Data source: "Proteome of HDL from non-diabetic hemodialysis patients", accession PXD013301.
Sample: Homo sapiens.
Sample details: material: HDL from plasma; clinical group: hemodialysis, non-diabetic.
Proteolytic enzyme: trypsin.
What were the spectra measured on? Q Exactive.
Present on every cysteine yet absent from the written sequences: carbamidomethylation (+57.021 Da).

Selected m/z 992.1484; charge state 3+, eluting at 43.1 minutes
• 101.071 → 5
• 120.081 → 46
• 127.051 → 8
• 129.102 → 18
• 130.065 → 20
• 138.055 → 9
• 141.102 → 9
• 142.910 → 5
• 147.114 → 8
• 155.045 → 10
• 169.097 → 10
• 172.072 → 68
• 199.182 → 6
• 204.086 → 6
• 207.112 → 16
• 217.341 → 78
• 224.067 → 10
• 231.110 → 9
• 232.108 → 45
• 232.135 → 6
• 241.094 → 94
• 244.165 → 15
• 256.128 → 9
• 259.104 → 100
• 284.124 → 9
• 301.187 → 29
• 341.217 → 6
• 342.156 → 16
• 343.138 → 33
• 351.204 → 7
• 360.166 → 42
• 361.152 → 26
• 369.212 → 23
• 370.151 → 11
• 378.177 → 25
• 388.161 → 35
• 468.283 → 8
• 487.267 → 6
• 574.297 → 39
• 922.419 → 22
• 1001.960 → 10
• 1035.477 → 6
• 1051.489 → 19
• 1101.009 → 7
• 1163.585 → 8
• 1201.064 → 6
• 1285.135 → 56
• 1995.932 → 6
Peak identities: 147.114 y1, 244.165 y2, 301.187 y3, 487.267 y4, 574.297 y5, 1001.960 y18++, 1051.489 y19++, 1285.135 y24++, 172.072 b2, 259.104 b3, 1201.064 b23++, 129.102 y1-H2O, 922.419 y16-NH3++, 155.045 b2-NH3, 241.094 b3-H2O, 388.161 b4-H2O, 231.110 a3, 141.102 PA-CO internal, 169.097 PA internal, 256.128 PAS internal, 341.217 VVAA internal, 369.212 PASL internal, 468.283 PASLV internal, 101.071 immonium Q, 120.081 immonium F
Peptide call: GNSFPASLVVAAEEGEREQNSLDSWGPK
Confidence: very likely
Alternative assignments: none found
Elemental formula: C128H196N36O46
Monoisotopic mass: 2973.4104 Da
Matched intensity: 62%
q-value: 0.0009
From protein: Integrin alpha-IIb (ITGA2B, P08514)
Protein positions: 783-810
Residues whose order the peaks leave open: G1-N2, P5-V9, A11-D23